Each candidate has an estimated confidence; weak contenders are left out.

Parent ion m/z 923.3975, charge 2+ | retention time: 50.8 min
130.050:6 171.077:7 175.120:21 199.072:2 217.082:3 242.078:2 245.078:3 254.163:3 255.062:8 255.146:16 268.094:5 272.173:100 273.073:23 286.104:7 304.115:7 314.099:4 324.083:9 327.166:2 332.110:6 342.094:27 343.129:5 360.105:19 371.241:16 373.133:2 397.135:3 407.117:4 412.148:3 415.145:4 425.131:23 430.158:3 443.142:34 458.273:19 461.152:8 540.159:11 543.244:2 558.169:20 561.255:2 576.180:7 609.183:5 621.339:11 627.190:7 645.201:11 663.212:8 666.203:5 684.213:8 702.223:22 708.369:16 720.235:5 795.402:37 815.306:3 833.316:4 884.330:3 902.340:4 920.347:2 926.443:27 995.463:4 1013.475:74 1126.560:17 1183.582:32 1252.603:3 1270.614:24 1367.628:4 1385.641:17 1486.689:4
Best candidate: (+27.99)-DESTDSGLSMSSYSVPR (prob. 0.80)
Neutral mass: 1844.780 Da
Peaks accounted for:
130.050 6 ?
171.077 7 ?
175.120 21 y1
199.072 2 internal ES-H2O
217.082 3 internal ES
242.078 2 ?
245.078 3 a2
254.163 3 y2-H2O
255.062 8 b2-H2O
255.146 16 y2-NH3
268.094 5 ?
272.173 100 y2
273.073 23 b2
286.104 7 internal STD-H2O
304.115 7 internal STD
314.099 4 ?
324.083 9 ?
327.166 2 ?
332.110 6 a3
342.094 27 b3-H2O
343.129 5 ?
360.105 19 b3
371.241 16 y3
373.133 2 ?
397.135 3 ?
407.117 4 ?
412.148 3 ?
415.145 4 ?
425.131 23 ?
430.158 3 ?
443.142 34 b4-H2O
458.273 19 y4
461.152 8 b4
540.159 11 ?
543.244 2 ?
558.169 20 b5-H2O
561.255 2 ?
576.180 7 b5
609.183 5 ?
621.339 11 y5
627.190 7 ?
645.201 11 b6-H2O
663.212 8 b6
666.203 5 ?
684.213 8 ?
702.223 22 b7-H2O
708.369 16 y6
720.235 5 b7
795.402 37 y7
815.306 3 b8-H2O
833.316 4 b8
884.330 3 ?
902.340 4 b9-H2O
920.347 2 b9
926.443 27 y8
995.463 4 y9-H2O
1013.475 74 y9
1126.560 17 y10
1183.582 32 y11
1252.603 3 y12-H2O
1270.614 24 y12
1367.628 4 y13-H2O
1385.641 17 y13
1486.689 4 y14

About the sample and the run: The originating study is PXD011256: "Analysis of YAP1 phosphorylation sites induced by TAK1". organism=Homo sapiens. The sample: strain: HEK293T; material: cells; genotype: Flag-YAP with HA-TAK1 kinase-dead overexpression; extract: anti-Flag immunoprecipitate (YAP). Cleaved with trypsin. Setup: LTQ Orbitrap Elite, HCD.